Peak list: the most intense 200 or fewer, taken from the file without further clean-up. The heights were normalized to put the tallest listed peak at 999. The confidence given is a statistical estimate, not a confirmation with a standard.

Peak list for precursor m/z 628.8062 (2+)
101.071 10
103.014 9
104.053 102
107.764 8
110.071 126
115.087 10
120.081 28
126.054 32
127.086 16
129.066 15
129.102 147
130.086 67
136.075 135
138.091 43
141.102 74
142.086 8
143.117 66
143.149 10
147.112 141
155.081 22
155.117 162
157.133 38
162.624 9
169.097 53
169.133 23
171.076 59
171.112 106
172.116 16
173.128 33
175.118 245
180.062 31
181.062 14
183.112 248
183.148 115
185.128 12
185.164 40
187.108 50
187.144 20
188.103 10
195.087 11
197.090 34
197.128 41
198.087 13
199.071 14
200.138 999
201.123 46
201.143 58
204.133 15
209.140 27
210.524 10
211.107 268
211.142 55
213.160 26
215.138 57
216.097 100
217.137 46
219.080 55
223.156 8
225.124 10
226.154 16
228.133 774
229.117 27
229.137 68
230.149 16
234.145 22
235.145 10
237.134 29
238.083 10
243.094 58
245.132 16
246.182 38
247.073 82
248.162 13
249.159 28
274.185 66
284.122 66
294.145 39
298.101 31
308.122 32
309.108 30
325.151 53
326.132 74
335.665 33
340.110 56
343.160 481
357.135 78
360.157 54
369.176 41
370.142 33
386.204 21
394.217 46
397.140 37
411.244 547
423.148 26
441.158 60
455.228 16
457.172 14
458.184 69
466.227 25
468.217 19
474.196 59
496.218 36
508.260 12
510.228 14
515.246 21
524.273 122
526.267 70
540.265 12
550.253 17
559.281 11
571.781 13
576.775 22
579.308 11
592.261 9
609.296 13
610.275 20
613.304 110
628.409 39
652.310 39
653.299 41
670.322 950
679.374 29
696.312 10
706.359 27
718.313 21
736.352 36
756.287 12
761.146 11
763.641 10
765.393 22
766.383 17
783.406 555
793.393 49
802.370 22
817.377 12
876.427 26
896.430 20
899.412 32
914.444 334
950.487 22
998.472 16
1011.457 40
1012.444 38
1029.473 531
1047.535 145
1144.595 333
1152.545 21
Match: NLDMLGSDHVR [99%]
Elemental formula: C51H85N17O18S
Monoisotopic mass: 1255.5979 Da
Mass error: -0.1 ppm
Intensity explained: 64%
Cleavages seen: 10 of 10
Observed mass: 1255.598 Da
Fragment annotation: 104.053 imm. M | 110.071 imm. H | 143.117 LG-CO internal | 171.112 LG internal | 172.116 LG internal iso1 | 175.118 y1+ | 200.138 a2+ | 201.123 LD-CO internal | 201.143 a2+ iso1 | 209.140 HV-CO internal | 211.107 b2-NH3+ | 217.137 ML-CO internal | 219.080 DM-CO internal | 228.133 b2+ | 229.117 LD internal | 229.137 b2+ iso1 | 237.134 HV internal | 245.132 ML internal | 247.073 DM internal | 274.185 y2+ | 325.151 b3-H2O+ | 326.132 b3-NH3+ | 335.665 y6++ | 343.160 b3+ | 360.157 LDM internal | 394.217 y3-NH3+ | 411.244 y3+ | 457.172 b4-NH3+ | 474.196 b4+ | 508.260 y4-H2O+ | 526.267 y4+ | 571.781 y10++ | 613.304 y5+ | 652.310 y6-H2O+ | 653.299 y6-NH3+ | 670.322 y6+ | 765.393 y7-H2O+ | 766.383 y7-NH3+ | 783.406 y7+ | 896.430 y8-H2O+ | 914.444 y8+ | 1011.457 y9-H2O+ | 1012.444 y9-NH3+ | 1029.473 y9+

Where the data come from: Proteolysis: trypsin. Tandem mass spectra were obtained on Q Exactive. Fragment m/z values are singly charged equivalents where a charge could be assigned, and as recorded otherwise.